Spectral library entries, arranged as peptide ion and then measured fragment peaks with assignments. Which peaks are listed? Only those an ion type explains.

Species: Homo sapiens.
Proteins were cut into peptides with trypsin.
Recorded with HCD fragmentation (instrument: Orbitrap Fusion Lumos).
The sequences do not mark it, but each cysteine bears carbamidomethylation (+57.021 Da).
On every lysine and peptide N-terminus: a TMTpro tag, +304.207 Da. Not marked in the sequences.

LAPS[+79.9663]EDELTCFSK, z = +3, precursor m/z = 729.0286
• 120.08 : 26 <F immonium>
• 169.10 : 4 <int. AP>
• 197.13 : 5 <int. LT-H2O>
• 215.14 : 5 <int. LT>
• 217.08 : 5 <int. ED-CO>
• 227.07 : 6 <int. ED-H2O>
• 245.08 : 12 <int. ED>
• 262.09 : 6 <int. TC>
• 305.21 : 34 <tag ion>
• 390.30 : 8 <a1>
• 418.30 : 46 <b1>
• 451.32 : 44 <y1>
• 461.34 : 3 <a2>
• 489.34 : 100 <b2>
• 509.13 : 4 <int. PS[+79.9663]ED>
• 520.34 : 3 <y2-H2O>
• 538.35 : 57 <y2>
• 655.41 : 2 <b4-H3PO4>
• 685.42 : 29 <y3>
• 784.45 : 6 <b5-H3PO4>
• 845.45 : 13 <y4>
• 899.48 : 15 <b6-H3PO4>
• 946.50 : 7 <y5>
• 997.46 : 2 <b6>
• 1028.52 : 21 <b7-H3PO4>
• 1126.50 : 6 <b7>
• 1127.50 : 7 <b7 isotope>
• 1141.61 : 3 <b8-H3PO4>
Probability correct: 99%

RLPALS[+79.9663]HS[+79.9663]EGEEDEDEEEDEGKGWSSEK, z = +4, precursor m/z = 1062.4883
• 110.07 : 22 <H immonium>
• 305.21 : 100 <tag ion>
• 371.75 : 17 <b4++>
• 451.32 : 77 <y1>
• 461.32 : 26 <b1>
• 462.80 : 32 <b6-H3PO4++>
• 531.33 : 17 <b7-H3PO4++>
• 546.41 : 12 <a2>
• 557.37 : 14 <b2-NH3>
• 574.40 : 20 <b2>
• 580.36 : 25 <y2>
• 619.37 : 12 <int. EGK>
• 649.39 : 9 <y3-H2O>
• 667.39 : 18 <y3>
• 725.46 : 13 <b4-NH3>
• 742.49 : 15 <b4>
• 743.93 : 10 <y8++>
• 754.43 : 41 <y4>
• 808.45 : 13 <y9++>
• 827.58 : 30 <a5>
• 855.57 : 34 <b5>
• 924.59 : 25 <b6-H3PO4>
• 930.48 : 9 <y11++>
• 997.53 : 30 <y6>
• 1210.03 : 12 <b18-H3PO4++>
Probability correct: 99%

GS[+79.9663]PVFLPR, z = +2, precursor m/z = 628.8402
• 112.09 : 5 <R-NH3 immonium>
• 120.08 : 22 <F immonium>
• 158.09 : 4 <y1-NH3>
• 175.12 : 21 <y1>
• 254.16 : 4 <y2-H2O>
• 255.15 : 43 <y2-NH3>
• 272.17 : 41 <y2>
• 305.21 : 23 <tag ion>
• 344.20 : 17 <int. PVF>
• 362.24 : 16 <b1>
• 368.23 : 4 <y3-NH3>
• 385.26 : 22 <y3>
• 431.26 : 65 <b2-H3PO4>
• 457.28 : 3 <int. PVFL>
• 528.31 : 4 <b3-H3PO4>
• 532.32 : 25 <y4>
• 579.85 : 60 <precursor-H3PO4++>
• 697.36 : 6 <a4>
• 725.36 : 13 <b4>
• 728.45 : 100 <y6>
• 774.45 : 17 <b5-H3PO4>
• 797.47 : 7 <y7-H3PO4>
• 872.42 : 7 <b5>
• 887.53 : 7 <b6-H3PO4>
Probability correct: 99%